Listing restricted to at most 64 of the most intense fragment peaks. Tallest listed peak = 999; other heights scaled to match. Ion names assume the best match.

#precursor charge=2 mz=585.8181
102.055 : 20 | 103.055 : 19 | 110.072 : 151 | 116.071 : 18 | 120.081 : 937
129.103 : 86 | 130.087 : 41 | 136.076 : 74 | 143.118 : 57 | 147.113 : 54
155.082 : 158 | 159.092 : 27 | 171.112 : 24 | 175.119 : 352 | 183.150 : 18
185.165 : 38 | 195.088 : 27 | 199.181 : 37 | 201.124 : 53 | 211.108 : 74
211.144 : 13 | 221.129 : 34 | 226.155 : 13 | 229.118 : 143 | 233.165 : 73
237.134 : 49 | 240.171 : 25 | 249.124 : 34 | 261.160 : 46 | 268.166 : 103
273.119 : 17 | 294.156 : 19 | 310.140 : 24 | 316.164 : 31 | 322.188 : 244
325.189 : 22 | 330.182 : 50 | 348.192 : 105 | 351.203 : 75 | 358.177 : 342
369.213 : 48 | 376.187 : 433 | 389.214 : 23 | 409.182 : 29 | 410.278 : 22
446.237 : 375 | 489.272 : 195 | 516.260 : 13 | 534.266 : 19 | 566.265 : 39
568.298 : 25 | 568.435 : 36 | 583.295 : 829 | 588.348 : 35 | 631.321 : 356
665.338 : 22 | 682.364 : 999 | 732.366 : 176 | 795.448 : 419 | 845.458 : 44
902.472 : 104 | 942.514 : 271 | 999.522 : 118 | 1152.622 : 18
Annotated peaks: 175.12 is y1 +R | 389.21 is y3 +VD | 446.24 is y4 +G | 583.30 is y5 +H | 682.36 is y6 +V | 795.45 is y7 +I | 942.51 is y8 +F | 229.12 is b2 +(+27.99)-VT | 376.19 is b3 +F | 489.27 is b4 +I | 273.12 is y2-NH3 | 566.27 is y5-NH3 | 665.34 is y6-NH3 | 211.11 is b2-H2O | 358.18 is b3-H2O | 201.12 is a2 | 348.19 is a3 | 195.09 is int(HG) | 221.13 is int(TF-CO) | 233.17 is int(FI-CO) | 237.13 is int(VH) | 249.12 is int(TF) | 261.16 is int(FI) | 294.16 is int(VHG) | 409.18 is int(HGVD) | 110.07 is H immonium | 120.08 is F immonium
Possible peptides: {"(+27.99)-VTFIVHGVDR": "80%", "VT(+27.99)FIVHGVDR": "5%"}
Source protein: Acetyl-CoA carboxylase, putative (Tb08.10K10.720, Q57YR7)
Position in protein: 1125-1134
Taxon: Trypanosoma brucei

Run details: Sample organism: Trypanosoma brucei. Sample conditions: material: cells; time: bloodstream form. The sample was digested using trypsin. Tandem mass spectra were obtained on Q Exactive. Charge deconvolution was applied to those fragments whose charge was readable.